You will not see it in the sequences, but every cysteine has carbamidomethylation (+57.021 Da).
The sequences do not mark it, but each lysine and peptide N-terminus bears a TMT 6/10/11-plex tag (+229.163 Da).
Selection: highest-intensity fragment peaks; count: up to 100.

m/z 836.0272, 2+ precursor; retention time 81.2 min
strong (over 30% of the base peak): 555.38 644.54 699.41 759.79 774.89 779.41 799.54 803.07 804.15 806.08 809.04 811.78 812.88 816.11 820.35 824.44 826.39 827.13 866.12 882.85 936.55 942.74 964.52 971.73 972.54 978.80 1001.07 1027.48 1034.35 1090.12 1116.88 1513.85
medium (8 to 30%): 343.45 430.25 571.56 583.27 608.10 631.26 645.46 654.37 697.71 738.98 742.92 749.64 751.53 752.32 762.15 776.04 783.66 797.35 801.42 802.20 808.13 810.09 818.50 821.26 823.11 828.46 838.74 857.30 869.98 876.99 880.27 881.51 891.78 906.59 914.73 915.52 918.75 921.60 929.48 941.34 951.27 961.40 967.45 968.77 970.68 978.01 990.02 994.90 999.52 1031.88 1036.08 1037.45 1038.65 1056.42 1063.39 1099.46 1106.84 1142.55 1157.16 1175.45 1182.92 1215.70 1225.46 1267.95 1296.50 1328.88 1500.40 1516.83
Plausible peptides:
- SLVDNTLPLLK	probable
Calculated monoisotopic mass: 1670.0384 Da
Bond coverage: 5 of 10
Neutral mass: 1670.040 Da
Peaks accounted for: 430.25: b2+; 644.54: b4+; 699.41: y4+; 812.88: y5+; 827.13: parent-H2O++; 972.54: b7+; 1027.48: y7+; 1182.92: b9+

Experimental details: Species in the dataset: Homo sapiens and Mus musculus. The peptides come from proteins digested with trypsin. Fragmentation | CID. Low-resolution MS/MS; allow 0.5 m/z on fragment masses.